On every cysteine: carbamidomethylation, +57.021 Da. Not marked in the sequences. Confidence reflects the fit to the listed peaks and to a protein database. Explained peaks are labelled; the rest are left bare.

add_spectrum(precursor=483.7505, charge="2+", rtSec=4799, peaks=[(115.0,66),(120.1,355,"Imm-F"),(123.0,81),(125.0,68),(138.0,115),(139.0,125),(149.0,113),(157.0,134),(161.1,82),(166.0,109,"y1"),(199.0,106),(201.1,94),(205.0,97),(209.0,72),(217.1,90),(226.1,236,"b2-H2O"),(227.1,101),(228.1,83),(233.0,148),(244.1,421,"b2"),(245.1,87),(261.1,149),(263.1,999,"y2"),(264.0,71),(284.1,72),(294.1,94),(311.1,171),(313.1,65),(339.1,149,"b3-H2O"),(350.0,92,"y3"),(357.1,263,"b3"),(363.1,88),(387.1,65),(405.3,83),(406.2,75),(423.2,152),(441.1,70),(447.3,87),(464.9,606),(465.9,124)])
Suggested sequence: ENIFLSPF
Est. probability: 0.98
Chemical formula: C47H67N9O13
Theoretical neutral mass: 965.4858 Da
Mass error: +0.6 ppm
Bond coverage: 5 of 7
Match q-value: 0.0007

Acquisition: Protein digestion was performed with trypsin. Peptides were fragmented with HCD. Fragments were measured at unit resolution, so match them within 0.5 m/z.